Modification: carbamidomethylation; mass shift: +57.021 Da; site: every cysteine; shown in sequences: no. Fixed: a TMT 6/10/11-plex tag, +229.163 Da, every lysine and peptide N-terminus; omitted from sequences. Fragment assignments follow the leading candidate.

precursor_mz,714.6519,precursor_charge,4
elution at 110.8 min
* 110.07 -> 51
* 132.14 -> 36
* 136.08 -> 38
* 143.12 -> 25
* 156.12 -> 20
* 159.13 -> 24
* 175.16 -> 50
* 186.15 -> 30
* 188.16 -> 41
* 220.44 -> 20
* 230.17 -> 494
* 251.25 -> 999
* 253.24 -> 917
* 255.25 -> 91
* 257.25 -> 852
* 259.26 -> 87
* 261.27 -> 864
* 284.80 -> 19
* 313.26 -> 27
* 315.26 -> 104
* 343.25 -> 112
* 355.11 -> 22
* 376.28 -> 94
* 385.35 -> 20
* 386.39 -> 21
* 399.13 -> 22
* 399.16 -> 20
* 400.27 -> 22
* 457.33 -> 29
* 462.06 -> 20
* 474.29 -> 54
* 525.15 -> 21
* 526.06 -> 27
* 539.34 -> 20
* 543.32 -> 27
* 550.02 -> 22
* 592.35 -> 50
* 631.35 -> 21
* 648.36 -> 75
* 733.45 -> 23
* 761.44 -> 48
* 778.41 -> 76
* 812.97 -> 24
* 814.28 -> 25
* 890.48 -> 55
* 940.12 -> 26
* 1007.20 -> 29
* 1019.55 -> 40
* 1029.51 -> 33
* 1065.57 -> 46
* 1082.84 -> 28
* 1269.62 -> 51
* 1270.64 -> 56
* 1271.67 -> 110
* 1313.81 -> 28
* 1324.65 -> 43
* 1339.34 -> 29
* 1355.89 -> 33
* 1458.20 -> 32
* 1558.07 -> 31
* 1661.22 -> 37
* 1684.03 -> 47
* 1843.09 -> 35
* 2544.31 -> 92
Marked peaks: 376.28: y1, 592.35: y3, 778.41: y5, 343.25: b1, 474.29: b2, 648.36: b4, 761.44: b5, 890.48: b6, 315.26: a1, 733.45: a5, 230.17: cleaved tag
Candidate: IMSSLEQKEESKGESEK (90%)
PTMs: only the fixed ones
Calculated monoisotopic mass: 2854.5769 Da
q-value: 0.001
Order not fixed by the main ion series: Q7-K12, G13-E14, S15-E16

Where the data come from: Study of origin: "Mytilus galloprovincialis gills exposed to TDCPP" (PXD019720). The biological material was derived from Mytilus galloprovincialis. Sample conditions: run type: fraction series; material: gills; mixed conditions: control, solvent control (acetone) and TDCPP 10 µg/L at 7 and 28 days; extract: high pH reversed-phase peptide fraction; fraction: fraction 5. Digestion: trypsin. Tandem mass spectra were obtained on LTQ Orbitrap Elite.